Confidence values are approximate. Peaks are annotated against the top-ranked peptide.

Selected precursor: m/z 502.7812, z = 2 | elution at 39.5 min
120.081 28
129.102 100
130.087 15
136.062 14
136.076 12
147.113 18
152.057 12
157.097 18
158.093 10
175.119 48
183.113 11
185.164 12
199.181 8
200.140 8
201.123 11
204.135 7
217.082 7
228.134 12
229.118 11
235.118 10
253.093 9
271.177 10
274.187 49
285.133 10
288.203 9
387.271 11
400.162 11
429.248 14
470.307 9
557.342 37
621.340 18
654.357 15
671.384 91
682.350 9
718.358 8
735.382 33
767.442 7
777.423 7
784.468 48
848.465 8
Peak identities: {"a(2)": 129.102, "b(2)": 157.097, "y(1)-17": 158.093, "y(1)": 175.119, "y(2)-17": 271.177, "y(2)": 288.203, "y(3)": 387.271, "y(4)-64": 470.307, "y(5)-64": 557.342, "y(5)": 621.340, "y(6)-64": 671.384, "y(6)-17": 718.358, "y(6)": 735.382, "y(7)-64": 784.468, "y(7)": 848.465}
Best hit: GVINSM(+15.99)VIR (99%)
Molecular formula: C42H77N13O13S
Precursor mass error: -0.6 ppm
Intensity explained: 58%
Cleavages seen: 6 of 8
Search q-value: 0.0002
From protein: Osmotically-inducible protein Y (PMI1349, B4EWH9)
Residues: 96-104
Protein's organism: Proteus mirabilis
Residues whose order the peaks leave open: G1-V2, S5-M6

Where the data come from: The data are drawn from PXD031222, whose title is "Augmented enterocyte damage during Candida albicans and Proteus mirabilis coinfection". The study covers Candida albicans and Proteus mirabilis HI4320. Conditions of this sample: strain: HI4320; medium: KBM cell culture medium; treatment: none (unconditioned medium); time: 5 h. Digestion was done with trypsin. Instrument | Q Exactive HF.